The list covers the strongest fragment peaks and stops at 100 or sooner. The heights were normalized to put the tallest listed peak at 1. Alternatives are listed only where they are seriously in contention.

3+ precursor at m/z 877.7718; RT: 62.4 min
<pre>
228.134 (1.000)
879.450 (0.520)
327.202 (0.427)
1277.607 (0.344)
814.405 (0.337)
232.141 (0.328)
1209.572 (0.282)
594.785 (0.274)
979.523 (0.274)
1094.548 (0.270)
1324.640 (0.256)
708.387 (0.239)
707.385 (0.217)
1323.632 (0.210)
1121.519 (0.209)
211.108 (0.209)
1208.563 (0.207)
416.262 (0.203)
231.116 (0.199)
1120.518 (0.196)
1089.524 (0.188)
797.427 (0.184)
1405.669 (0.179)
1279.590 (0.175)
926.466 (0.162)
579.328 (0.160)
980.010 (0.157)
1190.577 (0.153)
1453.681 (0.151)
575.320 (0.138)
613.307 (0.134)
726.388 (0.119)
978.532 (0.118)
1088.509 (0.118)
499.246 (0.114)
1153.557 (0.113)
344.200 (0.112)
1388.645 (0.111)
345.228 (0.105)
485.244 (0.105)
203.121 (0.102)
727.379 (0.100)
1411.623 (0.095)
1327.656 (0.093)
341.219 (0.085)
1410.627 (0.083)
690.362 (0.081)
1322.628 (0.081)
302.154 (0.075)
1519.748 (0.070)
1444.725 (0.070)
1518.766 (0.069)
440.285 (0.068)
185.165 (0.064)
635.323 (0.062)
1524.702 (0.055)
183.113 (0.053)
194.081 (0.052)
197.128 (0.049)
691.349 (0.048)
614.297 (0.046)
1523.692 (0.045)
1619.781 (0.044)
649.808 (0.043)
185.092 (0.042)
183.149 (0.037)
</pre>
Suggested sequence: VQVLQSENNTLQSTYEALQNSHK
Posterior probability: 99%
Alternatives: nothing close
PTMs: none; Share of listed intensity explained: 36%; Cleavages seen: 14 of 22; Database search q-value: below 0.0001; Species: Mus musculus; Measured neutral mass: 2630.294 Da; Residues whose order the peaks leave open: V1-Q2, Q5-N9, N20-K23
Fragment ions:
211.11  b2-NH3
228.13  b2
327.20  b3
341.22  int(QVL)
440.29  b4
485.24  y4
613.31  y5
708.39  y6-H2O
726.39  y6
797.43  y7
926.47  y8
1089.52  y9
1190.58  y10
1277.61  y11
1388.65  y12-NH3
1405.67  y12
1518.77  y13
1619.78  y14
Likely interfering peptide: LGMENDDTAVQYAIGR (2+, m/z 876.92): y2 232.14, b3 302.15, y4 416.26, y6 707.39, y9 978.53, y12 1322.63

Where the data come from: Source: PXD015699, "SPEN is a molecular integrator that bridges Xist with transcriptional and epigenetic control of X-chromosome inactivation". Organism of origin: Mus musculus. Digestion: trypsin. Data were collected with HCD fragmentation on Q Exactive HF-X.